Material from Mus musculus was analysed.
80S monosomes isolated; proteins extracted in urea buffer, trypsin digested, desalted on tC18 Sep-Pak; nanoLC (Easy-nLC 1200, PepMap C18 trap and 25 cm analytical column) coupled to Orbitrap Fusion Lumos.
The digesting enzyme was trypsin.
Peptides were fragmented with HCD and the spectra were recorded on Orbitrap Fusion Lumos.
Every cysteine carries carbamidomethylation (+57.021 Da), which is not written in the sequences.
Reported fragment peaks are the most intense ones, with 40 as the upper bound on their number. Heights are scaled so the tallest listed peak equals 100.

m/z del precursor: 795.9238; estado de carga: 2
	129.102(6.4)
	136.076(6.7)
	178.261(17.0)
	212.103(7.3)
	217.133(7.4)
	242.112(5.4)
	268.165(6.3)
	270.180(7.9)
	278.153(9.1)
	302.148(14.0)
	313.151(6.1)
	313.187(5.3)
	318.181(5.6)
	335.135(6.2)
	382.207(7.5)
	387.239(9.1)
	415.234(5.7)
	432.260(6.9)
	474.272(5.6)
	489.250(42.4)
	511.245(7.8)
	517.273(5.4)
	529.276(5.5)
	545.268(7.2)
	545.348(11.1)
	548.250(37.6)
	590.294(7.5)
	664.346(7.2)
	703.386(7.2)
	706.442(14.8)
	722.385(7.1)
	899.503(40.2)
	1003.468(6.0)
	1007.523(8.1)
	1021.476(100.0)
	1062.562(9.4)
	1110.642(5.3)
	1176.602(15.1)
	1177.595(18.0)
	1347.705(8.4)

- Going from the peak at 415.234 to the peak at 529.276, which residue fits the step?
  The distance between the peaks is 114.042, which fits the residue mass of asparagine (N), 114.043.

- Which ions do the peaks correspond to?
  278.153 is y(2) +MK; 489.250 is y(4) +PN; 590.294 is y(5) +T; 703.386 is y(6) +L; 899.503 is y(8) +PV; 1062.562 is y(9) +Y; 1176.602 is y(10) +N; 722.385 is y(13)++ +PGI; 302.148 is b(3) +FPG; 415.234 is b(4) +I; 529.276 is b(5) +N; 129.102 is y(1)-H2O; 217.133 is a(2); 387.239 is a(4); 268.165 is PGI internal; 313.151 is TPN internal; 382.207 is PGIN internal; 545.268 is PGINY internal; 136.076 is immonium Y; 1177.595 is y(10) 13C

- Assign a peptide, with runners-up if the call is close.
  FPGINYPVLTPNMK
Posterior probability: 0.90

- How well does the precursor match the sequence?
  That is an error of +3.4 ppm, since the calculated m/z is 795.9211.

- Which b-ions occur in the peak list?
  b3, b4 and b5.

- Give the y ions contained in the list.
  y2, y4, y5, y6, y8, y9, y10 and y13.

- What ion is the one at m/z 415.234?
  The signal at m/z 415.234 is annotated b(4): the first 4 residues (FPGI), charge 1+.